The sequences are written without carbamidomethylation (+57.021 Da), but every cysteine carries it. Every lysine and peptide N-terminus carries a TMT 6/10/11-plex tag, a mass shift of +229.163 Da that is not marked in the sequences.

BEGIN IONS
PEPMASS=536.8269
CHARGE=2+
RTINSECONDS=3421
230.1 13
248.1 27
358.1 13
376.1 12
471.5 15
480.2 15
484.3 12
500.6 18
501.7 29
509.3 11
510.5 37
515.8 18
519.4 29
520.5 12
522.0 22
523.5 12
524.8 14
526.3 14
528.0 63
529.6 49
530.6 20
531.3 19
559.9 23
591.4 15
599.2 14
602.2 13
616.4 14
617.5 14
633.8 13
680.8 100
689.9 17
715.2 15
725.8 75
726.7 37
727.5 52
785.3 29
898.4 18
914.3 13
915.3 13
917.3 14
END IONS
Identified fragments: 528.0 [p-H2O++] | 785.3 [b5] | 531.3 [y4] | 898.4 [b6] | 715.2 [y6] | 599.2 [b4] | 358.1 [b1] | 602.2 [y5]
Peptide matches:
1. QLAGWLR (98%)
PTMs: only the fixed ones | Chemical formula: C47[13C]4H82N13[15N]O11 | Matched intensity: 19% | Bonds covered: 6 of 6 | Protein: Family with sequence similarity 98, member C (Fam98c, E9PYD1) | Observed mass: 1071.639 Da | Order not shown by the fragments: none

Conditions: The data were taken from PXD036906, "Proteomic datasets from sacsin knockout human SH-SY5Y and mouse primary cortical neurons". Sampled organism(s): Mus musculus. Enzyme: trypsin. The fragments were produced by CID. Fragment masses are of low resolution, good to about 0.5 m/z.